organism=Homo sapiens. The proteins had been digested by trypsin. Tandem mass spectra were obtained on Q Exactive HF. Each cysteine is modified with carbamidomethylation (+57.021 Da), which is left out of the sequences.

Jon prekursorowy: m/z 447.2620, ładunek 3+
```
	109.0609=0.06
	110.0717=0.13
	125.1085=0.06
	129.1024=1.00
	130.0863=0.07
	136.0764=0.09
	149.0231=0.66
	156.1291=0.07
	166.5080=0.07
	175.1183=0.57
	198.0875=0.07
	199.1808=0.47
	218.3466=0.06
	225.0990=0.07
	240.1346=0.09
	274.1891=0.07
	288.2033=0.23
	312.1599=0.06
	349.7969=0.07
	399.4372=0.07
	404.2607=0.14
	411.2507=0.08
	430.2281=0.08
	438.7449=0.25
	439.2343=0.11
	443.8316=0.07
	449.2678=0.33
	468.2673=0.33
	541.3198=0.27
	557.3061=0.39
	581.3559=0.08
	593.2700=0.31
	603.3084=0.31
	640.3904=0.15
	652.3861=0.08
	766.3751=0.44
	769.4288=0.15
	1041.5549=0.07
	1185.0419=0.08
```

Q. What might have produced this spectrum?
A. LLSEKEVHTKR
Confidence: 0.99
Next best: n/a

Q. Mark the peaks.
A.
110.0717,imm. H
175.1183,y1
199.1808,a2
404.2607,y3
449.2678,y7(2+)
541.3198,y4
557.3061,y9(2+)
640.3904,y5
769.4288,y6

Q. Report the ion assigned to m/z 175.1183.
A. At m/z 175.1183 the ion is y1, which denotes the last residue (R), charge 1+.

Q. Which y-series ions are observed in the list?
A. y1, y3, y4, y5, y6, y7 and y9.

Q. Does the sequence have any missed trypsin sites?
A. 2 skipped, after K5 and K10.